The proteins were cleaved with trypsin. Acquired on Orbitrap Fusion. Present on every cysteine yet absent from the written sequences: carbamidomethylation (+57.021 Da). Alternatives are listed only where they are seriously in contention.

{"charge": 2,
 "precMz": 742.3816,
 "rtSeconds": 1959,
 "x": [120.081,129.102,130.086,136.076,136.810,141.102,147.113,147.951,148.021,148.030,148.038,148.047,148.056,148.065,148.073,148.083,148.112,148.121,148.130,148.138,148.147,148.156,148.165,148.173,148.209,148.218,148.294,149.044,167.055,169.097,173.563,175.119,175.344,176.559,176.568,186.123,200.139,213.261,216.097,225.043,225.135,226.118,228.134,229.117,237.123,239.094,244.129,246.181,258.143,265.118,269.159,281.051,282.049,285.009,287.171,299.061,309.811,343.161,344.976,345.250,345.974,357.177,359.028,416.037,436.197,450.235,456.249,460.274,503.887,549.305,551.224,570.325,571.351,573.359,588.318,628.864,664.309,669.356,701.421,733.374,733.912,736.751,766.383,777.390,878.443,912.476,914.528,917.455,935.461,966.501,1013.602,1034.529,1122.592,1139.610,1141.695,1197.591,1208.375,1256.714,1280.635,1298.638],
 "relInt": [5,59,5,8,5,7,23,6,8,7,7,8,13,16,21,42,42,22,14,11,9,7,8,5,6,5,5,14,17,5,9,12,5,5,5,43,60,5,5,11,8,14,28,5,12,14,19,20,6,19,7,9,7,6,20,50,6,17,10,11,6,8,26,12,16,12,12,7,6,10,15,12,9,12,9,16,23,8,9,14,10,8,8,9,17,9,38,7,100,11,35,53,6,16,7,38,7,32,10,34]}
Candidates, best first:
1) GKTYVGTLLDCTR - firm
Mods: only the fixed ones; Monoisotopic mass: 1482.7501 Da; Error: -1.0 ppm; Explained intensity: 30%; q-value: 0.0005; Neutral mass: 1482.749 Da
Annotation: 136.076 [Imm-Y]; 169.097 [b2-NH3]; 175.119 [y1]; 186.123 [b2]; 258.143 [int. VGT]; 269.159 [b3-H2O]; 287.171 [b3]; 436.197 [y3]; 450.235 [b4]; 549.305 [b5]; 551.224 [y4]; 588.318 [b6-H2O]; 664.309 [y5]; 733.374 [prec-H2O^2]; 777.390 [y6]; 878.443 [y7]; 917.455 [y8-H2O]; 935.461 [y8]; 1034.529 [y9]; 1197.591 [y10]; 1280.635 [y11-H2O]; 1298.638 [y11]